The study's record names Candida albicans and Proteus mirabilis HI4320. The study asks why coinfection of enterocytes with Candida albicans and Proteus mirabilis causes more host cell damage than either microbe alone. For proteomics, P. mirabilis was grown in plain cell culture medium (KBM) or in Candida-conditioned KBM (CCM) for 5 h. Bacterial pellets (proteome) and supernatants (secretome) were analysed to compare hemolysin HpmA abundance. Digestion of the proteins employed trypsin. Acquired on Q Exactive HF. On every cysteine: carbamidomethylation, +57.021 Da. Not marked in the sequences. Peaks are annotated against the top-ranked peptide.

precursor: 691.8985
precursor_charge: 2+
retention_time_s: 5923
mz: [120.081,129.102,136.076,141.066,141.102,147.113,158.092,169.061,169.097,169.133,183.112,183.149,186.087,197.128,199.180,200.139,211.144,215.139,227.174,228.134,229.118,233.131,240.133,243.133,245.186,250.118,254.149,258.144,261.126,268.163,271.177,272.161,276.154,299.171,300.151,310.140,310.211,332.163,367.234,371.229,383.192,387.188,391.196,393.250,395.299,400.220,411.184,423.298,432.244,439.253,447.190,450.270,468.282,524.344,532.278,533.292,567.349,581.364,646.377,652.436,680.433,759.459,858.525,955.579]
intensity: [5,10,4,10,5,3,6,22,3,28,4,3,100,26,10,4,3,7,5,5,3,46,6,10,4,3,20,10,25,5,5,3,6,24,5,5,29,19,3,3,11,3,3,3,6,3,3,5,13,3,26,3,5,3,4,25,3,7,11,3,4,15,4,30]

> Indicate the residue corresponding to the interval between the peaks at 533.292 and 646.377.
Between the peaks lies a gap of 113.085, matching leucine or isoleucine (L/I), for which the residue mass is 113.084.

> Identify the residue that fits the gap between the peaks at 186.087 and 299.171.
A difference of 113.084 is observed; it matches leucine or isoleucine (L/I), residue mass 113.084.

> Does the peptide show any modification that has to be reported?
Negative.

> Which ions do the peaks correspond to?
y1-18 = 129.102, y1 = 147.113, a2 = 158.092, b2-17 = 169.061, PV-28 internal = 169.133, b2 = 186.087, PV internal = 197.128, LI-28 internal = 199.180, NL-28 internal = 200.139, IT internal = 215.139, LI internal = 227.174, NL internal = 228.134, VE internal = 229.118, LE internal = 243.133, ITG-18 internal = 254.149, y2-18 = 258.144, a3 = 271.177, ITG internal = 272.161, y2 = 276.154, b3 = 299.171, PVL internal = 310.211, y7-18^2+ = 371.229, TGVE internal = 387.188, b4-17 = 411.184, PVLI internal = 423.298, y4 = 432.244, LEPV internal = 439.253, PVLIT internal = 524.344, y5 = 533.292, PVLITG internal = 581.364, y6 = 646.377, y7 = 759.459, y8 = 858.525, y9 = 955.579

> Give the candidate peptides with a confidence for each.
ANLEPVLITGVEK [very high]

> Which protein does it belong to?
Thioredoxin reductase (trxB, B4EV88, Proteus mirabilis), residues 28 to 40.

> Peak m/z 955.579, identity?
m/z 955.579 is assigned as y9, that is, the last 9 residues (PVLITGVEK), charge 1+.

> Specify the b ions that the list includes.
b2 and b3.

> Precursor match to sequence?
A theoretical m/z of 691.8981 puts the error at +0.6 ppm.